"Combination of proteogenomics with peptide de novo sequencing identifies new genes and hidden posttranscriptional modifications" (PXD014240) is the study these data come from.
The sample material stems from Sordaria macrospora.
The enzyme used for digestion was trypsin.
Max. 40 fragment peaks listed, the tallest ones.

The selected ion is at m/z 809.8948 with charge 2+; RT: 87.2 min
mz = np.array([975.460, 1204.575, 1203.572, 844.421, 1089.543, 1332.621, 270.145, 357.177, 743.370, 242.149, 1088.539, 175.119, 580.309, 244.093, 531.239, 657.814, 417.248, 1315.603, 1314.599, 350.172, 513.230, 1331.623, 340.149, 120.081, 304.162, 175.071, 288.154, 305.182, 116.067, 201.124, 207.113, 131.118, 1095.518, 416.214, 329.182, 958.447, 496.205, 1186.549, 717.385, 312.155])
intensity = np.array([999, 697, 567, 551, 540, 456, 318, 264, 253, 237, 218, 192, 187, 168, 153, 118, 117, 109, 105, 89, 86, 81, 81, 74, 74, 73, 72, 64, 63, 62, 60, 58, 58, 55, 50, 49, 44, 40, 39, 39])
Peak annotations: 175.12 y1, 304.16 y2, 417.25 y3, 580.31 y4, 743.37 y5, 844.42 y6, 975.46 y7, 1088.54 y8, 1203.57 y9, 1331.62 y10, 175.07 b2, 288.15 b3, 416.21 b4, 531.24 b5, 958.45 y7-NH3, 1186.55 y9-NH3, 1314.60 y10-NH3, 657.81 y10-NH3++, 270.15 b3-H2O, 513.23 b5-H2O, 201.12 int SL, 242.15 int LQ, 244.09 int QD, 329.18 int SLQ, 357.18 int LQD, 1204.58 y9 iso1, 1315.60 y10-NH3 iso1
Peptide matches:
1. SSLQDIMTYYLER (prob. 99%)
Modified residues: none
Calculated mass: 1617.7709 Da
Precursor mass error: +2.6 ppm
From protein: Uncharacterized protein (SMACR_01474, A0A8S8ZUC3)
Order not shown by the fragments: none